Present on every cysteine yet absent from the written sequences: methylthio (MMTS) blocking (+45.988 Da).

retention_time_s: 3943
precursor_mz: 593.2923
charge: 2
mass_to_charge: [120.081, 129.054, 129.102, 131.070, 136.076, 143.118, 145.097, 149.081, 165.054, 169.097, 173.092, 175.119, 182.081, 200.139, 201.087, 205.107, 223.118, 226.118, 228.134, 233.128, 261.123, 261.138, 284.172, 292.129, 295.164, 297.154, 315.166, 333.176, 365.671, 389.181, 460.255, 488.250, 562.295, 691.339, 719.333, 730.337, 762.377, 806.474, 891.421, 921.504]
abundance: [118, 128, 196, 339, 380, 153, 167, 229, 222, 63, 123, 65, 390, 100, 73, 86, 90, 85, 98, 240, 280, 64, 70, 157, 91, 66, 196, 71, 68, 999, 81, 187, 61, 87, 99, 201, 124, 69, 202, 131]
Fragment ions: immonium F at 120.081; immonium Y at 136.076; a2 at 145.097; b2 at 173.092; y1 at 182.081; y2 at 295.164; b5 at 562.295; b6 at 691.339; b7 at 762.377; b8 at 891.421
Peptide matches:
  TANKFEAEIY	99%
Modifications: none
Calculated mass: 1184.5714 Da
Explained intensity: 26%
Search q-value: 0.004
Observed mass: 1184.570 Da
Peptide ends: one end was not made by the enzyme
Order not shown by the fragments: T1-A2, N3-F5

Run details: The sample derives from Marchantia polymorpha. The protease here was trypsin. Tandem mass spectra were obtained on Orbitrap Exploris 480 by means of HCD fragmentation.